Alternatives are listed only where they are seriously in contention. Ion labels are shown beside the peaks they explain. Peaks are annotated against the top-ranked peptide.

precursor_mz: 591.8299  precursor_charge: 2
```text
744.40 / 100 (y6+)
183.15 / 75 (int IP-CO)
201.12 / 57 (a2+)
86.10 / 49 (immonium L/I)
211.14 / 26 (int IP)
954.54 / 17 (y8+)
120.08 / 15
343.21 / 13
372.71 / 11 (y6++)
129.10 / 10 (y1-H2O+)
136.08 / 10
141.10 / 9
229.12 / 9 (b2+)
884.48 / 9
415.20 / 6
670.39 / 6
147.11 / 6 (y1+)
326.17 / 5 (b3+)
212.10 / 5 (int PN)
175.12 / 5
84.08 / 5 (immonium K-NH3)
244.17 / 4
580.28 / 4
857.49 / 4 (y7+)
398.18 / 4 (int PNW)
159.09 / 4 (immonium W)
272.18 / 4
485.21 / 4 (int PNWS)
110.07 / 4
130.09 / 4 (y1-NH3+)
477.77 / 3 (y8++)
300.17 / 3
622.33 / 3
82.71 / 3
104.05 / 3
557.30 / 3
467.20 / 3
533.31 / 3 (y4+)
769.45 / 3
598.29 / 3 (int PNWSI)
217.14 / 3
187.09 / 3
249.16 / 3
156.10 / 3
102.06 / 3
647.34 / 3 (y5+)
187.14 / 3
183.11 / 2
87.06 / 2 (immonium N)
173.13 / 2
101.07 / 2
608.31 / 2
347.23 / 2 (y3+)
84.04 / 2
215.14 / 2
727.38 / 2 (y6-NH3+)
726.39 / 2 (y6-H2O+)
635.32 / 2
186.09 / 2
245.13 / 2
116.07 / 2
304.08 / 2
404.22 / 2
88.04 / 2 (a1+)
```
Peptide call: DIPIPNWSIK, high, 99%
Modifications: none
Elemental formula: C56H87N13O15
Error: +0.7 ppm
Matched intensity: 73%
Cleavages seen: 7 of 9
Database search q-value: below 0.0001
Stretches of unproven order: D1-I2, S8-I9
Likely co-fragmented peptide: LWDVLVDPAR, charge 2, m/z 592.33; its peaks: 175.12: y1+ | 300.17: b2+ | 343.21: y3+ | 415.20: b3+ | 557.30: y5+ | 670.39: y6+ | 769.45: y7+ | 884.48: y8+

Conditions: The biological material was derived from Maribacter sp. MAR_2009_72. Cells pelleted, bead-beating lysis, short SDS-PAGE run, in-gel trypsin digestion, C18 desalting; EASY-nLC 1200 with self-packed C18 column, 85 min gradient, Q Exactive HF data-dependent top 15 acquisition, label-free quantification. Proteolytic enzyme: trypsin. Fragment spectra were generated by HCD and measured on Q Exactive HF.